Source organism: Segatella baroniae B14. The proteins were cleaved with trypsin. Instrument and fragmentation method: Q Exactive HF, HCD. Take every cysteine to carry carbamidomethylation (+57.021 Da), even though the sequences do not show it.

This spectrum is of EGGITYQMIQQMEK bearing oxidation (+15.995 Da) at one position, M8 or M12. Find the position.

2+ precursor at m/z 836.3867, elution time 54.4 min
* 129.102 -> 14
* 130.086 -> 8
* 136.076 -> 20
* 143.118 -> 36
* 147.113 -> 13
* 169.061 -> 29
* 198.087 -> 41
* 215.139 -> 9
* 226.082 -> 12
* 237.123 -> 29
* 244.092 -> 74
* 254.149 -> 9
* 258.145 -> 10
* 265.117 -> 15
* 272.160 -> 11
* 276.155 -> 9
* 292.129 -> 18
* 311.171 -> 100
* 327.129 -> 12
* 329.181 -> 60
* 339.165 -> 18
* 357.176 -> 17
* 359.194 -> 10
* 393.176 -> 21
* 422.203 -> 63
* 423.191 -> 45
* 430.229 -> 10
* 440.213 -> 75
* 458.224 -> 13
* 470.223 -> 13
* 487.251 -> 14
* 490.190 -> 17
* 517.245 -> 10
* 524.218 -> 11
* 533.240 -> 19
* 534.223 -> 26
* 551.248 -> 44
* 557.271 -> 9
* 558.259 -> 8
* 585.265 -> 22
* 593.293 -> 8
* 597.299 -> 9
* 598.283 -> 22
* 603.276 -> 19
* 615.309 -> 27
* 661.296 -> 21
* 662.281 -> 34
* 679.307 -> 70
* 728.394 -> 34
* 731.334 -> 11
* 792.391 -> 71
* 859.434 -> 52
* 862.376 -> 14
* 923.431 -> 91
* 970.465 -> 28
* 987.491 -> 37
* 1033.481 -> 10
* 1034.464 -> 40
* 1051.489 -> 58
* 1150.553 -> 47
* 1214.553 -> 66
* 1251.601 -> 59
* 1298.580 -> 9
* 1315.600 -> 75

The modification lies on M12, hence EGGITYQMIQQM(+15.99)EK. The modification must be on M12, not on M8, to fit y3 at 423.191, y5 at 679.307 and y6 at 792.391.

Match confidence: very high, 99%
Assignments: y1-H2O = 129.102, y1-NH3 = 130.086, imm Y = 136.076, y1 = 147.113, b2-H2O = 169.061, IT internal = 215.139, b3-H2O = 226.082, TY-CO internal = 237.123, b3 = 244.092, GIT-H2O internal = 254.149, y2-H2O = 258.145, TY internal = 265.117, GIT internal = 272.160, y2 = 276.155, YQ internal = 292.129, a4 = 329.181, b4-H2O = 339.165, b4 = 357.176, y3-CH4SO = 359.194, TYQ internal = 393.176, y3 = 423.191, a5 = 430.229, b5-H2O = 440.213, b5 = 458.224, y4-CH4SO = 487.251, y8-H2O²⁺ = 517.245, TYQM internal = 524.218, y4-H2O = 533.240, y4-NH3 = 534.223, y4 = 551.248, b6-H2O = 603.276, y5-CH4SO = 615.309, y5-H2O = 661.296, y5-NH3 = 662.281, y5 = 679.307, y6-CH4SO = 728.394, b7-H2O = 731.334, y6 = 792.391, y7-CH4SO = 859.434, b8-H2O = 862.376, y7 = 923.431, y8-CH4SO = 987.491, y8-H2O = 1033.481, y8-NH3 = 1034.464, y8 = 1051.489, y9-CH4SO = 1150.553, y9 = 1214.553, y10-CH4SO = 1251.601, y10-NH3 = 1298.580, y10 = 1315.600